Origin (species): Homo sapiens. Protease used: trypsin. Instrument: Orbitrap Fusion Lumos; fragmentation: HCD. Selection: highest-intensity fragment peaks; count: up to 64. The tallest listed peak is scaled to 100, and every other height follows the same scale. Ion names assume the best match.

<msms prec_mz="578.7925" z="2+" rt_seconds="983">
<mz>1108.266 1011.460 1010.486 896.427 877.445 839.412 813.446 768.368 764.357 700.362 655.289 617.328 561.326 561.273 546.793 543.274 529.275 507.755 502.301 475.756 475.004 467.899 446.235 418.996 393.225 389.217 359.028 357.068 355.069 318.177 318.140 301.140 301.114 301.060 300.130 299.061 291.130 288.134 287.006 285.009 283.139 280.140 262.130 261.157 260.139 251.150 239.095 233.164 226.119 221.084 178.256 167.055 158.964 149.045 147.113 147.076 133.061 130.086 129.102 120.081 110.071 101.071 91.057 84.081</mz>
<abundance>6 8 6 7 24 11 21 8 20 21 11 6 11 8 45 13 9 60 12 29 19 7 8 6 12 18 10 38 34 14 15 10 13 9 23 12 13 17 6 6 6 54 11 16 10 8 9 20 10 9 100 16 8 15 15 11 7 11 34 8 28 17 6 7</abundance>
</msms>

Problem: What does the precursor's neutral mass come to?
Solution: Take the m/z, subtract 1.00728, multiply what remains by 2, and you get 1155.570 Da.

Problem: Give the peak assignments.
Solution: 147.113 is y1 +K; 261.157 is y2 +N; 318.177 is y3 +G; 389.217 is y4 +A; 502.301 is y5 +L; 617.328 is y6 +D; 764.357 is y7 +M[Oxidation]; 877.445 is y8 +L; 507.755 is y9 2+ +H; 543.274 is y10 2+ +A; 280.140 is b3 +AAH; 393.225 is b4 +L; 655.289 is b6 +M[Oxidation]D; 768.368 is b7 +L; 839.412 is b8 +A; 896.427 is b9 +G; 1010.486 is b10 +N; 129.102 is y1-H2O; 130.086 is y1-NH3; 700.362 is y7-CH4SO; 813.446 is y8-CH4SO; 475.756 is y9-CH4SO 2+; 262.130 is b3-H2O; 546.793 is precursor-CH4SO 2+; 84.081 is imm K-NH3; 110.071 is imm H

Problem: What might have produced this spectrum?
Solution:
1. AAHLM[Oxidation]DLAGNK (prob. 0.99)

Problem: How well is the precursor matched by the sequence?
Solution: The computed m/z is 578.7926; the error is therefore -0.2 ppm.